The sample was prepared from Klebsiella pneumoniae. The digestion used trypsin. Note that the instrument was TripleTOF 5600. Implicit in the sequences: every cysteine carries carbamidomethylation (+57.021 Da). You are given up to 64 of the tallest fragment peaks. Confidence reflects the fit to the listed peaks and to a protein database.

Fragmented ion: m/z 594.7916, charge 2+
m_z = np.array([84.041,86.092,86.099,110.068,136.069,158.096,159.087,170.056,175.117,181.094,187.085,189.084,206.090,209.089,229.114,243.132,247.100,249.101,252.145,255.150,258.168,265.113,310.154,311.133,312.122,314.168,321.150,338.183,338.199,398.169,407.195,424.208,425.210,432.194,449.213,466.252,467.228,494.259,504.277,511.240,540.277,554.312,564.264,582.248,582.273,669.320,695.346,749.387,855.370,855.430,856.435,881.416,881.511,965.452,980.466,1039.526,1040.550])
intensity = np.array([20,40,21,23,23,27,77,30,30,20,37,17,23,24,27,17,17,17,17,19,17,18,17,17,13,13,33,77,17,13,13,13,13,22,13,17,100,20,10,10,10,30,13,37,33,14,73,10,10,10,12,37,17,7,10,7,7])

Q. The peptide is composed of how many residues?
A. The peptide is 9 residues long.

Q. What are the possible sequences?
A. [Gln->pyro-Glu]-QPVWLDEYR
Assignment confidence: 99%

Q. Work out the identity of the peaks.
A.
175.117  y1
338.183  y2
467.228  y3
582.248  y4
695.346  y5
881.416  y6
980.466  y7
209.089  b2
321.150  y2-NH3
449.213  y3-H2O
181.094  a2
86.099  imm L/I